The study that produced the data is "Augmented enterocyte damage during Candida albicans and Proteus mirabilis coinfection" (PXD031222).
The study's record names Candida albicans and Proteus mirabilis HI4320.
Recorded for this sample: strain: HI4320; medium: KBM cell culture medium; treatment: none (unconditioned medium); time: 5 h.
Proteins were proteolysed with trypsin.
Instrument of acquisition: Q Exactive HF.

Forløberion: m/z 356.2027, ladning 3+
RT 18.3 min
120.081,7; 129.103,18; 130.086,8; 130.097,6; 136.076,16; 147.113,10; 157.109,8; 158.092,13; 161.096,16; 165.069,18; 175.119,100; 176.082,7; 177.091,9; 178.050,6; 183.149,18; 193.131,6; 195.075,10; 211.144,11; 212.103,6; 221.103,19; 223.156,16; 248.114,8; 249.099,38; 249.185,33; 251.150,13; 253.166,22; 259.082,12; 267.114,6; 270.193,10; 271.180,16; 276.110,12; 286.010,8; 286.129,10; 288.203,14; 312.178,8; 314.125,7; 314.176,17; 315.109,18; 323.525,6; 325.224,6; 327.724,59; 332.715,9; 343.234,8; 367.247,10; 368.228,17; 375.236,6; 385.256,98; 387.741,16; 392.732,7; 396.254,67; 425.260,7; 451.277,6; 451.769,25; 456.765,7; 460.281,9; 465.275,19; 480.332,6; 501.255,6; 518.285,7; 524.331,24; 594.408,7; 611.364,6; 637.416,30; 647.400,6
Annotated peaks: 175.119 y1+; 385.256 y3+; 396.254 y6++; 327.724 y5++; 637.416 y5-NH3+; 451.769 y7-NH3++; 524.331 y4-NH3+; 183.149 PI-CO internal; 368.228 y3-NH3+; 387.741 y6-NH3++; 271.180 y4++; 223.156 HL-CO internal; 288.203 y2+; 251.150 HL internal; 158.092 y1-NH3+; 211.144 PI internal; 270.193 y2-H2O+; 367.247 y3-H2O+; 460.281 y7++; 157.109 y1-H2O+; 212.103 b2-CH4SO+; 480.332 LRPI internal; 193.131 y3++
Assignment: M(+15.99)QHLRPIR (confidence 0.99)
Modified residues: oxidation on M1
Molecular formula: C45H79N17O11S
Error: -0.3 ppm
Explained intensity: 56%
Source protein: Bifunctional purine biosynthesis protein PurH (purH, B4EYT2)
Observed mass: 1065.586 Da